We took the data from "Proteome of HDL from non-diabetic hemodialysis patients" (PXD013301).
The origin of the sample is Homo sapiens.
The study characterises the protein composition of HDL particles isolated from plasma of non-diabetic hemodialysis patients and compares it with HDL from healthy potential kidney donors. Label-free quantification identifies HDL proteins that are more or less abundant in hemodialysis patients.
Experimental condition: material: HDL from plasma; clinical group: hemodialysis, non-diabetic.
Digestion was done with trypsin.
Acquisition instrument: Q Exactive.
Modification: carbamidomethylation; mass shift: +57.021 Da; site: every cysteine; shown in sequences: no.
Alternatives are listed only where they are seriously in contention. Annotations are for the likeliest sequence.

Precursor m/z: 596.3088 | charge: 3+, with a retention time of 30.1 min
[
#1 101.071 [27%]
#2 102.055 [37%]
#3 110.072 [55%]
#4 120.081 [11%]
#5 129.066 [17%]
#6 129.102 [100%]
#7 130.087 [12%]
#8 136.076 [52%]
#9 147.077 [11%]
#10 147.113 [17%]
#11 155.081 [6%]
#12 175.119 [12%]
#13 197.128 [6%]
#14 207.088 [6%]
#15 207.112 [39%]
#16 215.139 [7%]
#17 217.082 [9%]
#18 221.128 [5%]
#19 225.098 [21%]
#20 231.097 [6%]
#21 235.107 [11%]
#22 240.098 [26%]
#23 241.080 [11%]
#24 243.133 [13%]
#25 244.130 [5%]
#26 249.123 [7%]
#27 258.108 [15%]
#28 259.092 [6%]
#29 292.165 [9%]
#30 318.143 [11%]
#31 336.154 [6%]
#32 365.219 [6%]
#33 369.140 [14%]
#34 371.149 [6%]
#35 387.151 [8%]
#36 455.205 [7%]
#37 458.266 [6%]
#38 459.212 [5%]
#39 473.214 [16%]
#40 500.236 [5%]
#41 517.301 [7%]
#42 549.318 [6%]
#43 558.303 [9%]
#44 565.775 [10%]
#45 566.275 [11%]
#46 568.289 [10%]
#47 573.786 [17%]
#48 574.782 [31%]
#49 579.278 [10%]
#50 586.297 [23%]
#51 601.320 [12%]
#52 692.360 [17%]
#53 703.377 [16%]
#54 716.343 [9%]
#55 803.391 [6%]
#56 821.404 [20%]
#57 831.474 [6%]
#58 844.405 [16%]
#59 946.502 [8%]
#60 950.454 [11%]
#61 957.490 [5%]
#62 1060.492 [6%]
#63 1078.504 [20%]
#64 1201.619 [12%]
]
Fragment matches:
* 147.113 = y1
* 517.301 = y5
* 703.377 = y6
* 831.474 = y7
* 946.502 = y8
* 1201.619 = y11
* 601.320 = y11++
* 225.098 = b2
* 473.214 = b4
* 586.297 = b5
* 129.102 = y1-H2O
* 130.087 = y1-NH3
* 207.088 = b2-H2O
* 455.205 = b4-H2O
* 568.289 = b5-H2O
* 558.303 = a5
* 318.143 = int STF-H2O
* 336.154 = int STF
* 102.055 = imm E
* 110.072 = imm H
* 120.081 = imm F
Matches: {"HSTFIPGTN[Deamidated]KWAGLEK": "98%"}
Error: -0.2 ppm
Backbone bonds with an ion: 8 of 15
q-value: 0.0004